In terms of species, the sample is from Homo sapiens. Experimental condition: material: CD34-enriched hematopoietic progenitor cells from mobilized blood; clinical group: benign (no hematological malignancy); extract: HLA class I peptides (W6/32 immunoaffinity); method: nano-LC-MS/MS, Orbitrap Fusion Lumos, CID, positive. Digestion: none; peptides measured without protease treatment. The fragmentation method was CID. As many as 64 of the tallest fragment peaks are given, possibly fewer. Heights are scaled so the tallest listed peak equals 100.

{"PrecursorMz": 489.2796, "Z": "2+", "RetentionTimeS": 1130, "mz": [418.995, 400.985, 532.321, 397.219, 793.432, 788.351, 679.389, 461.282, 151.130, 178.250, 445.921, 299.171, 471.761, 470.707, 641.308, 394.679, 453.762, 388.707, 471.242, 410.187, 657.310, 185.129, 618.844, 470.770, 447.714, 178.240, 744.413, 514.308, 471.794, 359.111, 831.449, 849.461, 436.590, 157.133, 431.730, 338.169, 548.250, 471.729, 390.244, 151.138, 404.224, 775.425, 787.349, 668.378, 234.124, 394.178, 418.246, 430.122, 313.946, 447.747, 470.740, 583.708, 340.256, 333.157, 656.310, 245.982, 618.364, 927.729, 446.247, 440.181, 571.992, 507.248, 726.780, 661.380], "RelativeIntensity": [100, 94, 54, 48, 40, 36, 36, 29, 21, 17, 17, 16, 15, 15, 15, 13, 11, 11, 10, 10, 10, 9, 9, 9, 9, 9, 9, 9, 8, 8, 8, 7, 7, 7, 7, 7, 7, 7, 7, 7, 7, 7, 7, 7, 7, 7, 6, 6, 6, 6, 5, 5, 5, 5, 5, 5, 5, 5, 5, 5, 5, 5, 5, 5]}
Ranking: {"ALNFAARSK": "99%"}
Molecular formula: C43H72N14O12
Share of listed intensity explained: 35%
Backbone bonds with an ion: 8 of 8
Protein: Kinesin-like protein KIF22 (KIF22, Q14807)
Organism: Homo sapiens
Residues whose order the peaks leave open: none
Marked peaks:
- 157.133: a2
- 185.129: b2
- 299.171: b3
- 333.157: internal-NFA
- 388.707: y7-NH3^2
- 390.244: y3
- 397.219: y7^2
- 446.247: internal-FAAR
- 453.762: y8^2
- 461.282: y4
- 514.308: y5-H2O
- 532.321: y5
- 661.380: y6-H2O
- 679.389: y6
- 744.413: b7
- 775.425: y7-H2O
- 793.432: y7
- 831.449: b8